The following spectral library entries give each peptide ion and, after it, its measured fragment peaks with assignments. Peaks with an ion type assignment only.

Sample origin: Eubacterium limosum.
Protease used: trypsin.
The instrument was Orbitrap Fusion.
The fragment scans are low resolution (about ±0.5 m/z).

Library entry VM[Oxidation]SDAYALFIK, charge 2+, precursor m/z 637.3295
247.17  1555 <b2>;
260.18  906 <y2>;
407.25  903 <y3>;
421.21  448 <a4>;
520.28  906 <y4 or b5>;
587.70  2107 <y10^2>;
591.40  1224 <y5>;
628.38  7993 <precursor-H2O^2>;
683.16  576 <b6>;
754.37  1809 <y6 or b7>;
825.41  749 <y7>;
826.52  475 <y7 M+1>;
867.32  864 <b8>;
940.51  1068 <y8>;
941.44  759 <y8 M+1>;
1014.36  806 <b9>;
1027.47  10000 <y9>;
1028.49  5581 <y9 M+1>;
1127.37  682 <b10>;
1174.58  525 <y10>
Estimated confidence: 0.99

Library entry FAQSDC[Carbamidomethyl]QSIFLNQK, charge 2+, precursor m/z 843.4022
389.10  3228 <y3>;
502.38  3140 <y4>;
649.35  10000 <y5>;
650.36  1453 <y5 M+1>;
734.45  2045 <y12^2>;
762.35  2726 <y6>;
770.06  1654 <y13^2>;
834.43  4654 <precursor-H2O^2>;
849.47  1382 <y7>;
924.43  1378 <b8>;
1019.51  2477 <b9-H2O>;
1037.58  2391 <b9>;
1038.56  1512 <b9 M+1>;
1137.60  1794 <y9>;
1138.53  1050 <y9 M+1>;
1166.35  1032 <b10-H2O>;
1184.37  1855 <b10>;
1252.38  1474 <y10>;
1297.60  1887 <b11>;
1298.53  1624 <b11 M+1>;
1339.55  3284 <y11>;
1340.63  1183 <y11 M+1>;
1411.49  1168 <b12>
Estimated confidence: 0.99

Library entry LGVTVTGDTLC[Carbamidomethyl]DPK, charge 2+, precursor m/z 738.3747
244.04  3696 <y2>;
353.20  1781 <b4-H2O>;
452.19  2470 <b5-H2O>;
470.19  2057 <b5>;
519.09  958 <y4>;
543.18  1615 <a6>;
729.61  7418 <precursor-H2O^2>;
730.27  3112 <precursor-NH3^2>;
848.26  2085 <y7>;
905.31  5371 <y8>;
1006.43  10000 <y9>;
1007.32  5981 <y9 M+1>;
1105.48  2932 <y10>;
1106.52  1348 <y10 M+1>;
1206.42  911 <y11>;
1232.46  4379 <b12>;
1233.60  1492 <b12 M+1>
Estimated confidence: 0.99